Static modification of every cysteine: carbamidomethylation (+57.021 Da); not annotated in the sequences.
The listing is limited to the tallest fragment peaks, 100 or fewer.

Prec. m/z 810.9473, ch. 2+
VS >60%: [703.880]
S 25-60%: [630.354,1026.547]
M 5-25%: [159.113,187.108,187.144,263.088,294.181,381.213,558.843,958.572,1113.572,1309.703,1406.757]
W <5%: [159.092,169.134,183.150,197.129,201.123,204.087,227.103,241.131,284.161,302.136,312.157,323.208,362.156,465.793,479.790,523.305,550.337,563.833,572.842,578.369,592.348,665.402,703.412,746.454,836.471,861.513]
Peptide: TLPPVSPPKAALSVDE
Chance of being right: 0.90
PTMs: none; Calculated mass: 1619.8770 Da; Precursor mass error: +1.9 ppm; Matched intensity: 69%; Bond coverage: 6 of 15; From protein: Eukaryotic translation initiation factor 4 gamma 1 (Eif4g1, Q6NZJ6); Species: Mus musculus; Stretches of unproven order: T1-L2, P4-V5, P7-S13, D15-E16
Peak annotations:
703.880 y14^2
1026.547 y10
263.088 y2
381.213 internal-PPVS
1113.572 y11
1309.703 y13
187.144 a2
294.181 b3-18
159.113 internal-VS-28
1406.757 y14
187.108 internal-VS
323.208 internal-PPK
578.369 internal-PPKAAL
362.156 y3
197.129 b2-18
284.161 internal-PVS
302.136 internal-SVD
201.123 internal-LS

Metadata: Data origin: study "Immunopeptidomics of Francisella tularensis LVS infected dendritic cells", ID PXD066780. Enzyme: none (no digestion step). Measured on Q Exactive.